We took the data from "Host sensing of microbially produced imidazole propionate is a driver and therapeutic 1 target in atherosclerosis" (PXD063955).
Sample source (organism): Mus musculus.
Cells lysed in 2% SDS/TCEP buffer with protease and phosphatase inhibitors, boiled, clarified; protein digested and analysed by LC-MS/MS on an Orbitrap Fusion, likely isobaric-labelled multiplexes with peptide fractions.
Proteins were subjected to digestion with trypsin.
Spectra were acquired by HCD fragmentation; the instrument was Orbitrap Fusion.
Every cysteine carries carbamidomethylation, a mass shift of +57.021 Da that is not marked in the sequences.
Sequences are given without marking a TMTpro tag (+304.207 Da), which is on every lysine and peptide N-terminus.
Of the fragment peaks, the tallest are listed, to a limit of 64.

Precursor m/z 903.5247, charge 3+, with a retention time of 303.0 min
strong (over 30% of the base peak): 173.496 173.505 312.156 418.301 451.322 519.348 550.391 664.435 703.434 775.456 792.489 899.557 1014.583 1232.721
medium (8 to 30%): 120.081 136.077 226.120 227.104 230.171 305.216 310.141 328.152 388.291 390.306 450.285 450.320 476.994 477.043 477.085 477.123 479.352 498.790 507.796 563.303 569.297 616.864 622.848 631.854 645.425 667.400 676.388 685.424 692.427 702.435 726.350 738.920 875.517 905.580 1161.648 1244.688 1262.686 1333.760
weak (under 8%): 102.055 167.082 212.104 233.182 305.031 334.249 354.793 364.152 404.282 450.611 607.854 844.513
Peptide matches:
1) LTPSPVDFTITPETLQNVK, probability 90%
Chemical formula: C111[13C]14H204N24[15N]4O37
Mass error: +8.5 ppm
Bond coverage: 13 of 18
Source protein: Vacuolar protein sorting-associated protein 26C (Vps26c, O35075)
Taxon: Mus musculus
Neutral mass: 2707.552 Da
Order not shown by the fragments: P3-S4, P5-V6, T9-I10, P12-T14
Peak annotations: 451.322 (y(1)), 703.434 (b(4)), 1232.721 (y(8)), 418.301 (b(1)), 519.348 (b(2)), 1014.583 (b(7)), 664.435 (y(3)), 312.156 (int PVD), 792.489 (y(4)), 899.557 (b(6)), 550.391 (y(2)), 120.081 (immonium F), 685.424 (b(4)-H2O), 328.152 (int TPE), 227.104 (int PE), 1244.688 (b(9)-H2O), 1161.648 (b(8)), 310.141 (int TPE-H2O), 305.216 (tag ion), 905.580 (y(5)), 390.306 (a(1)), 616.864 (y(8)^2), 1333.760 (y(9)), 569.297 (int PETLQ), 607.854 (y(8)-H2O^2), 364.152 (int DFT), 102.055 (immonium E)